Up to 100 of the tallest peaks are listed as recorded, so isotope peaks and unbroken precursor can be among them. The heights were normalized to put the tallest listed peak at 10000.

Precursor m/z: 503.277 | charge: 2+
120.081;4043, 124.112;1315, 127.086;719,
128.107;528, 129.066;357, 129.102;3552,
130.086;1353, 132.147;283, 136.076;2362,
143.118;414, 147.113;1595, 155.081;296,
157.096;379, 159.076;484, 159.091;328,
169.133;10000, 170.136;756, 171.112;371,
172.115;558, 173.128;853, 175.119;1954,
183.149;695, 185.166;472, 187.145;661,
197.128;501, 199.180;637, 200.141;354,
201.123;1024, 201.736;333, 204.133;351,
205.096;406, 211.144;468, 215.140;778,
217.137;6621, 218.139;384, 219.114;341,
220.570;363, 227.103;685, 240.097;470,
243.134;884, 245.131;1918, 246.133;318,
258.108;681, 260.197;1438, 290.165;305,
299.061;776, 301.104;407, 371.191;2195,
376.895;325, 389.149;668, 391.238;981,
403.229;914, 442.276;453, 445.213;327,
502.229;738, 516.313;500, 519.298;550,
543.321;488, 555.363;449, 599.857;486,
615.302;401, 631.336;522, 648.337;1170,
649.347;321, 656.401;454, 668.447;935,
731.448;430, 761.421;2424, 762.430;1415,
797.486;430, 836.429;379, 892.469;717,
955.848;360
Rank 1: LMIEQMLK
Probability: 99%
PTMs: none | Cleavages seen: 7 of 7
Fragment annotation:
* 129.102 = y1-H2O
* 130.086 = y1-NH3
* 147.113 = y1
* 217.137 = a2
* 218.139 = a2 M+1
* 245.131 = b2
* 246.133 = b2 M+1
* 260.197 = y2
* 371.191 = internal IEQ
* 389.149 = internal EQM
* 391.238 = y3
* 502.229 = internal MIEQ
* 519.298 = y4
* 648.337 = y5
* 761.421 = y6
* 762.430 = y6 M+1
* 892.469 = y7

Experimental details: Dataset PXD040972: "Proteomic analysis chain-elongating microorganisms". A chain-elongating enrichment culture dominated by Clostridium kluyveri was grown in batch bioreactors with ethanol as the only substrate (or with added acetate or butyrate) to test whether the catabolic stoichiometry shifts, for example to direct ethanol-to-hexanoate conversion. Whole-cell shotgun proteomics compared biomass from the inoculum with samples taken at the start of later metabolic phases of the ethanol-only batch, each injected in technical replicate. Recorded for this sample: organism: Clostridium kluyveri-dominated enrichment culture; material: cell pellet; medium: mineral medium. Proteins were digested with trypsin. Recorded with HCD fragmentation (instrument: Q Exactive).